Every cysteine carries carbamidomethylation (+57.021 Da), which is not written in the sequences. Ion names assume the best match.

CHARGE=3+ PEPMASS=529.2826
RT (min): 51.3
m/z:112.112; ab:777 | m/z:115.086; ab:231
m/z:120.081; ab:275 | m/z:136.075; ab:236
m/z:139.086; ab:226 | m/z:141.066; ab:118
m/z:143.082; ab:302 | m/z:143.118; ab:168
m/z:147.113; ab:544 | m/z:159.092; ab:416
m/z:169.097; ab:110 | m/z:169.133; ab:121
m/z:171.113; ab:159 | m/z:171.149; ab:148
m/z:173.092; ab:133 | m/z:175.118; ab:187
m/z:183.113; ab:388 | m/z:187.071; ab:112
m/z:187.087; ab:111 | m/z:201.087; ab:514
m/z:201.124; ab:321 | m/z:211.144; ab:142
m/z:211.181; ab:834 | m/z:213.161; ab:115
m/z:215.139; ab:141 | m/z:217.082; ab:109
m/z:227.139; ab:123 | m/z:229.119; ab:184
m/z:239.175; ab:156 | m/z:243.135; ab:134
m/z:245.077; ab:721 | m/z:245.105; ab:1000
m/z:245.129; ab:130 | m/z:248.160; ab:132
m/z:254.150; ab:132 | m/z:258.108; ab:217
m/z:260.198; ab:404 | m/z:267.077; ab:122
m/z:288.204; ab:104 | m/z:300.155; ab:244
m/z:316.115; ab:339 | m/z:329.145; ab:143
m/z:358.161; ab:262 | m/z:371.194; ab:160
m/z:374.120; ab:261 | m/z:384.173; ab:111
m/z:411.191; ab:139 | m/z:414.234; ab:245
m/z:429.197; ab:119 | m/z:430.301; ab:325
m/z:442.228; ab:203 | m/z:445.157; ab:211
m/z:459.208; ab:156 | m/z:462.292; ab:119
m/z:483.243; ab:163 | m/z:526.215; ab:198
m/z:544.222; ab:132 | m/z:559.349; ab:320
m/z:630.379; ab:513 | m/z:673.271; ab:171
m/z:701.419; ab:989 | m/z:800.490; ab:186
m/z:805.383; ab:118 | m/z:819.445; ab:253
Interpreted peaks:
147.113: y1
201.124: a2
229.119: b2
258.108: internal AEG
260.198: y2
300.155: b3
316.115: internal AED
329.145: internal AAEG
358.161: internal DEL
371.194: internal VAAE
374.120: internal EDE
411.191: b4-H2O
429.197: b4
430.301: y4
445.157: internal AEDE
526.215: b5-H2O
544.222: b5
559.349: y5
630.379: y6
673.271: b6
701.419: y7
800.490: y8
Call: EVAEDELVAAEGLLK
Posterior probability: 0.99
Calculated mass: 1584.8247 Da | Precursor mass error: +0.8 ppm | Explained intensity: 39% | Bonds covered: 12 of 14 | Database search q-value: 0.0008 | Measured neutral mass: 1584.826 Da

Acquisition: The sample was taken from Canis lupus familiaris. The proteins were cleaved with trypsin. Measurements were performed with Q Exactive Plus as the instrument.